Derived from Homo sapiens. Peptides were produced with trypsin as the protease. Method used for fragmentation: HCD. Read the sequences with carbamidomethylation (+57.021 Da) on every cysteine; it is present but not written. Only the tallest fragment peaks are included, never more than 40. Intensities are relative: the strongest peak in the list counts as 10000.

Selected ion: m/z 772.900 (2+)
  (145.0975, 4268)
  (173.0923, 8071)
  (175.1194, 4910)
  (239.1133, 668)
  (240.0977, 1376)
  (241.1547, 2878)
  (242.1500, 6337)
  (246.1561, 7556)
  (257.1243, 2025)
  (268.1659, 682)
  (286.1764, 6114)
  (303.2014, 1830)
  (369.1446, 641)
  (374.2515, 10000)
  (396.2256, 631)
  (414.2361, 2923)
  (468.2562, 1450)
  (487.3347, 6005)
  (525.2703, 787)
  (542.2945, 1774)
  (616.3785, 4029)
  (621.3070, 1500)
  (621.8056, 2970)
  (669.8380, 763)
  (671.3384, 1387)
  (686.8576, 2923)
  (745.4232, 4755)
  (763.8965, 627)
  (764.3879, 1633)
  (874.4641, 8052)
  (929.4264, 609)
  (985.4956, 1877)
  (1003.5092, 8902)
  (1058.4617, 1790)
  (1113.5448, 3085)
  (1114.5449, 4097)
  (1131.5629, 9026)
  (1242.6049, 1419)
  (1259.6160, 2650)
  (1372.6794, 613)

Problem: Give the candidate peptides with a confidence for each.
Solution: TALQQQ(deam)EEEIKAR
How sure: 99%

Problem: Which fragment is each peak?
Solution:
145.0975	a(2)
173.0923	b(2)
175.1194	y(1)
242.1500	int(LQ)
246.1561	y(2)
257.1243	int(QQ)
268.1659	b(3)-H2O
286.1764	b(3)
374.2515	y(3)
396.2256	b(4)-H2O
414.2361	b(4)
487.3347	y(4)
525.2703	b(5)-NH3
542.2945	b(5)
616.3785	y(5)
621.3070	y(10)-H2O^2
621.8056	y(10)-NH3^2
671.3384	b(6)
686.8576	y(11)^2
745.4232	y(6)
763.8965	precursor-H2O^2
764.3879	precursor-NH3^2
874.4641	y(7)
929.4264	b(8)
985.4956	y(8)-H2O
1003.5092	y(8)
1058.4617	b(9)
1113.5448	y(9)-H2O
1114.5449	y(9)-NH3
1131.5629	y(9)
1242.6049	y(10)-NH3
1259.6160	y(10)

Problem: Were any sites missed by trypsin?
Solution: Missed after K11; count 1.

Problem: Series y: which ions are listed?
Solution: y1, y2, y3, y4, y5, y6, y7, y8, y9, y10 and y11.

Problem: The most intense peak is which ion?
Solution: You are looking at y(3) at m/z 374.2515, which corresponds to the last 3 residues (KAR), charge 1+.